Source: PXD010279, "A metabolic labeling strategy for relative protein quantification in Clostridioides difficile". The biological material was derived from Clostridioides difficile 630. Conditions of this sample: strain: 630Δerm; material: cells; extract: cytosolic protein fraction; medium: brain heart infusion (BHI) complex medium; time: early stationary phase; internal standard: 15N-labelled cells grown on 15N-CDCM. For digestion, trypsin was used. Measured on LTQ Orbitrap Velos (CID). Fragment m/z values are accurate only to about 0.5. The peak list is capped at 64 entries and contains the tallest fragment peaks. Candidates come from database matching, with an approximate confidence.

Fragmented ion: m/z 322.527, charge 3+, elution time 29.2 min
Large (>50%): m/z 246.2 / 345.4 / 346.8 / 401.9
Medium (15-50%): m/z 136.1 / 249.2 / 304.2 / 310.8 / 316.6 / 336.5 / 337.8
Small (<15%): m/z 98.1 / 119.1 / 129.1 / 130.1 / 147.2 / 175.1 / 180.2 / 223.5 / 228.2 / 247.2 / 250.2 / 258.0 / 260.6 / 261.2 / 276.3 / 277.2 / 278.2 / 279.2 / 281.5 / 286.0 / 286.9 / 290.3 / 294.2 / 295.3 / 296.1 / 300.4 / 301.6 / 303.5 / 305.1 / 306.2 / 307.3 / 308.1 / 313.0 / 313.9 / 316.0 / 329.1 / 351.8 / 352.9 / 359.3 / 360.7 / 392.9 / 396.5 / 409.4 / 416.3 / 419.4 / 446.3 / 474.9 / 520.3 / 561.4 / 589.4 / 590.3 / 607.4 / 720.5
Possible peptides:
1. YLKDSIVK - 0.99
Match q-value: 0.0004
Species: Clostridioides difficile
Precursor neutral mass: 964.559 Da
Stretches of unproven order: none
Marked peaks:
ion	m/z
y1-H2O	129.1
immonium Y	136.1
y1	147.2
y2-H2O	228.2
y2	246.2
a2	249.2
b4^2+	260.6
b2	277.2
b5-H2O^2+	295.3
b5^2+	304.2
prec-H2O^3+	316.6
y6^2+	345.4
b6-H2O^2+	351.8
y3	359.3
b6^2+	360.7
y7-H2O^2+	392.9
y7^2+	401.9
y4	446.3
b4	520.3
y5	561.4
b5-H2O	589.4
b5	607.4
b6	720.5